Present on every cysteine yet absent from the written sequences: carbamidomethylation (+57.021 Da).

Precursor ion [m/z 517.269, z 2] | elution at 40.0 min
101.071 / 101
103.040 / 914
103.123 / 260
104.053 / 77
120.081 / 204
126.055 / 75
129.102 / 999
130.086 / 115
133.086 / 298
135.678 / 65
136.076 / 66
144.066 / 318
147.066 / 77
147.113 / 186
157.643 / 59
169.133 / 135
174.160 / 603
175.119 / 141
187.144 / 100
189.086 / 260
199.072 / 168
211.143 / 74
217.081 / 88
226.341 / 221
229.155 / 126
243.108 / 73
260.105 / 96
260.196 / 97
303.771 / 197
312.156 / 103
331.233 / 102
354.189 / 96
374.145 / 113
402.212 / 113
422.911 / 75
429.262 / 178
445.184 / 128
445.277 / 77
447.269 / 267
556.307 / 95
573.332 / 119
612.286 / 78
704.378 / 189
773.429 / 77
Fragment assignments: 147.113: y1 +K | 260.196: y2 +L | 331.233: y3 +A | 445.277: y4 +N | 573.332: y5 +Q | 704.378: y6 +M | 217.081: b2 +DT | 129.102: y1-H2O | 130.086: y1-NH3 | 556.307: y5-NH3 | 199.072: b2-H2O | 312.156: b3-H2O | 189.086: a2 | 445.184: int MQNA | 101.071: Q immonium | 104.053: M immonium
Plausible peptides:
1. DTIMQNALK 99%
Bonds covered: 7 of 8
Protein's organism: Drosophila melanogaster
Precursor neutral mass: 1032.523 Da

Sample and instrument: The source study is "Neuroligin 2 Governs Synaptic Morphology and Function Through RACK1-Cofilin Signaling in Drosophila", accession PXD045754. Species of origin: Drosophila melanogaster. The sample: extract: affinity pull-down. Digestion was done with trypsin. Instrument used: Q Exactive. Fragmentation used: HCD.